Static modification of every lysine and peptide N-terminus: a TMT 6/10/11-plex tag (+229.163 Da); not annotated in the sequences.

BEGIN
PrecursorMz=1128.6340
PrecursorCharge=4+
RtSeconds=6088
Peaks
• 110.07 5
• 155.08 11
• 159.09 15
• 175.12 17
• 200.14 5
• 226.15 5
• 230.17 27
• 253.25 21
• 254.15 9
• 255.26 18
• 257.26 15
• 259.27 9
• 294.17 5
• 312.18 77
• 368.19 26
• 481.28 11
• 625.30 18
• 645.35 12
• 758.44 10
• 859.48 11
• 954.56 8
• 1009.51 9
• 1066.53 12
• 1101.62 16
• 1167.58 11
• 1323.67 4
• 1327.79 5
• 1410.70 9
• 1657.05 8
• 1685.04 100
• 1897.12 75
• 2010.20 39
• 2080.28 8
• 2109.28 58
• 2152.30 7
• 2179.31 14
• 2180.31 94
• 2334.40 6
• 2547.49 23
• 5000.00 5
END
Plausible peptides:
1. GPNFLTLEILKPDIVAPGVNILAAWSGVTGPSSLPTDHR (99%)
Modified residues: only the fixed ones; Chemical formula: C201[13C]8H334N50[15N]2O58; Theoretical neutral mass: 4510.4994 Da; Error: +1.7 ppm; Explained intensity: 88%; Protein's organism: Pisum sativum; Measured neutral mass: 4510.507 Da; Order taken from the database: G1-F4, L7-E8, P12-D13, P17-G18, V19-N20, I21-W25, G27-V28, P31-L34, P35-D37
Peak assignments:
y1: 175.12
y2: 312.18
y5: 625.30
y9: 1009.51
y10: 1066.53
y11: 1167.58
y13: 1323.67
y14: 1410.70
b4: 645.35
b5: 758.44
b6: 859.48
b8: 1101.62
b10: 1327.79
b11: 1685.04
b13: 1897.12
b14: 2010.20
b15: 2109.28
b16: 2180.31
b18: 2334.40
b20: 2547.49
y2-H2O: 294.17
b7-H2O: 954.56
a11: 1657.05
a16: 2152.30
int. PG: 155.08
int. PGV: 254.15
int. PGVN: 368.19
int. PGVNI: 481.28
immonium H: 110.07
immonium W: 159.09
cleaved tag: 230.17

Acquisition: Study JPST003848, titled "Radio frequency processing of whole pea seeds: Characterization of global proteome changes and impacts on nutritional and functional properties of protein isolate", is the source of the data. This one is from Lathyrus oleraceus subsp. oleraceus. Experimental condition: material: seed protein isolate. The protease here was trypsin. The mass spectrometer used for acquisition was Q Exactive.